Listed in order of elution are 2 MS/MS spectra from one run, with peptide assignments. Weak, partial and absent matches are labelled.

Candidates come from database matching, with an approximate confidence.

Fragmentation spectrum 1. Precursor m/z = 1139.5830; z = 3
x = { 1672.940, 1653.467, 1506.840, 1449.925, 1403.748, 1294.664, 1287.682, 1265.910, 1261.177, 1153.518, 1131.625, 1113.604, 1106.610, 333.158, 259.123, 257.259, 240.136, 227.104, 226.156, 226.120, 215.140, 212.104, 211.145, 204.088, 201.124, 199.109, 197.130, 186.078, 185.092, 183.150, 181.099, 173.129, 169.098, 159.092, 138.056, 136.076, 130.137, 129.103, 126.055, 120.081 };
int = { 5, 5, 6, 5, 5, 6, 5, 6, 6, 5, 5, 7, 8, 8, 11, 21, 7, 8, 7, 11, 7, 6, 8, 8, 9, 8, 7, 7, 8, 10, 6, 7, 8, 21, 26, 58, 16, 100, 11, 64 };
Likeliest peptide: no reliable match

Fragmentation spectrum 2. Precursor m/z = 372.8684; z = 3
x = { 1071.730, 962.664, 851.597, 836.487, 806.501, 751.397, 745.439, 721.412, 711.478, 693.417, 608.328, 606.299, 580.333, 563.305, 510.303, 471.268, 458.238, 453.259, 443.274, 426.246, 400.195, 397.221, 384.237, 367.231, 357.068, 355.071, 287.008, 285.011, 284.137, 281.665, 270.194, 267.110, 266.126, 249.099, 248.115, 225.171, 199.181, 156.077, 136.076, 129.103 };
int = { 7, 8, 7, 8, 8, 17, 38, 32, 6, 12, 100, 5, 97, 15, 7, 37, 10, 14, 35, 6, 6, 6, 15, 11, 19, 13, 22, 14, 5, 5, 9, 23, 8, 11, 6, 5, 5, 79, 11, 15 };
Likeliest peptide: RVSDHRIAY, 0.30 / HQNKRSPLH, 0.15
Marked peaks, assuming the first:
  458.238 b4
  751.397 b6
  136.076 imm. Y
Probable second peptide in the scan: RLNSHLIQH, 3+, precursor 373.21. Ions: y1 156.077, b2 270.194, y2 284.137, b3 384.237, y3 397.221, b4 471.268, y4 510.303, b5 608.328, b6 721.412

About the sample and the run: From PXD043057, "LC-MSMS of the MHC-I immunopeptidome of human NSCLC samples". Material from Homo sapiens was analysed. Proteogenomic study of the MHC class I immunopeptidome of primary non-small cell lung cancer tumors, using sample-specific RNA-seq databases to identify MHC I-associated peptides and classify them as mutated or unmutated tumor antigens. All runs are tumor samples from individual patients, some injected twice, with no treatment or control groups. Recorded for this sample: material: lung tumor tissue; clinical group: non-small cell lung carcinoma; extract: MHC class I immunoprecipitation (W6/32), eluted peptides. Protease treatment was omitted before the peptides were measured. Source instrument: orbitrap.